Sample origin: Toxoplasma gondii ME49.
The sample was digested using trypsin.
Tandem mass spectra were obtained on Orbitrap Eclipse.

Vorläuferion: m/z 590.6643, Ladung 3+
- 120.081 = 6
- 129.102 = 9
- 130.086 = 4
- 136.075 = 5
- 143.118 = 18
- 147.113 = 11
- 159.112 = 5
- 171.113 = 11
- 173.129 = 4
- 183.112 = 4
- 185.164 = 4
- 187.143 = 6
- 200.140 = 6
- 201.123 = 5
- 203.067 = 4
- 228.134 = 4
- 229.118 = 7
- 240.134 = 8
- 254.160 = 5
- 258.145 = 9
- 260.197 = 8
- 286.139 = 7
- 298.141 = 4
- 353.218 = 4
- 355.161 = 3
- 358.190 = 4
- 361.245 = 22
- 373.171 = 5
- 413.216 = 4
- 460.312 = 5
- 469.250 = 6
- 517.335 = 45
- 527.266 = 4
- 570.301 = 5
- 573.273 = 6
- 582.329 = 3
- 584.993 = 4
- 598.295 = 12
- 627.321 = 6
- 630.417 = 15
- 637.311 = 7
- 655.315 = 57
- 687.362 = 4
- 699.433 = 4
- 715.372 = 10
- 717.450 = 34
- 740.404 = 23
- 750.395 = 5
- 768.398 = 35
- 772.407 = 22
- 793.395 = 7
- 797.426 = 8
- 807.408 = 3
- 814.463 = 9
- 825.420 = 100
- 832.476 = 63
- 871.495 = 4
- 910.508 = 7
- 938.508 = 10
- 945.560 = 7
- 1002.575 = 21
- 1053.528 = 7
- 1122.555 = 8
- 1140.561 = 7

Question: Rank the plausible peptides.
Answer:
- RPNTEGLGLDSLGVTLK (confidence 0.99)

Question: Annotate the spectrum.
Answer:
825.420: b8
832.476: y8
655.315: b6
517.335: y5
768.398: b7
717.450: y7
740.404: a7
361.245: y3
1002.575: y10
143.118: int. GL-CO
630.417: y6
598.295: b5
171.113: int. GL
147.113: y1
938.508: b9
129.102: y1-H2O
814.463: y8-H2O
258.145: int. SLG
797.426: a8
1122.555: b11-H2O
260.197: y2
240.134: int. SLG-H2O
637.311: b6-H2O
1053.528: b10
910.508: a9
1140.561: b11
945.560: y9
229.118: int. LD
286.139: int. GLD
627.321: b12++
469.250: b4
254.160: b2
570.301: a5
201.123: int. SL
373.171: int. GLDS
460.312: y4
750.395: b7-H2O
527.266: b10++
173.129: int. SL-CO
413.216: b8++
130.086: y1-NH3
203.067: int. DS
183.112: int. SL-H2O
699.433: y7-H2O
228.134: int. GLG
584.993: precursor-NH3+++
807.408: b8-H2O

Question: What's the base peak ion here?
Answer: The signal at m/z 825.420 is annotated b8: the first 8 residues (RPNTEGLG), charge 1+.

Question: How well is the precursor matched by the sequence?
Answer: Error in ppm: +1.6 (calculated m/z 590.6634).

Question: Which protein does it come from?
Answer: Pyruvate dehydrogenase complex subunit PDH-E3I (PDHE3I, S8GG49), residues 431 to 447.